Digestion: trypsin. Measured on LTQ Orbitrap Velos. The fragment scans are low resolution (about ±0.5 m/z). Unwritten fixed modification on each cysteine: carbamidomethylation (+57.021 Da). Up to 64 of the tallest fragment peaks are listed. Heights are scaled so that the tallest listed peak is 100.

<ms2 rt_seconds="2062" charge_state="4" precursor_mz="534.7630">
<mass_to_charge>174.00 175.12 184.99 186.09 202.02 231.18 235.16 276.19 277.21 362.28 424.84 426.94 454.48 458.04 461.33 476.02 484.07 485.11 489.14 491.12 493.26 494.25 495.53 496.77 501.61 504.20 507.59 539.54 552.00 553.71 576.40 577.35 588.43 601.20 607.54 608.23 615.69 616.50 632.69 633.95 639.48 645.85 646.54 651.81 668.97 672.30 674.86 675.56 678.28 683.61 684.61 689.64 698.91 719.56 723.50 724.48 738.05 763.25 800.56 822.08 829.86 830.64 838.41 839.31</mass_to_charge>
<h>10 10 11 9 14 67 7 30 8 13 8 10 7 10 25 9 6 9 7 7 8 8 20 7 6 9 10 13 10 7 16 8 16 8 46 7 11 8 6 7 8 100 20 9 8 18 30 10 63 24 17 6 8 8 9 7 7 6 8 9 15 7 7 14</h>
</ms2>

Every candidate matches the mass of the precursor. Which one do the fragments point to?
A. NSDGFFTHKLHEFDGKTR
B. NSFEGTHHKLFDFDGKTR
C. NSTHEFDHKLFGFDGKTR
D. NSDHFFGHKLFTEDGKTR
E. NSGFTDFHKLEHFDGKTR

(A)
Match counts for b and y ions: 19 for A, 14 for B, 12 for C, 12 for D and 17 for E.

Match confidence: confident
Peaks accounted for: 276.19 [y(2)]; 461.33 [y(4)]; 231.18 [y(4)++]; 576.40 [y(5)]; 723.50 [y(6)]; 426.94 [y(7)++]; 495.53 [y(8)++]; 552.00 [y(9)++]; 539.54 [y(13)+++]; 607.54 [y(15)+++]; 645.85 [y(16)+++]; 674.86 [y(17)+++]; 202.02 [b(2)]; 838.41 [b(14)++]; 184.99 [b(2)-NH3]; 504.20 [b(5)-NH3]; 493.26 [a(5)]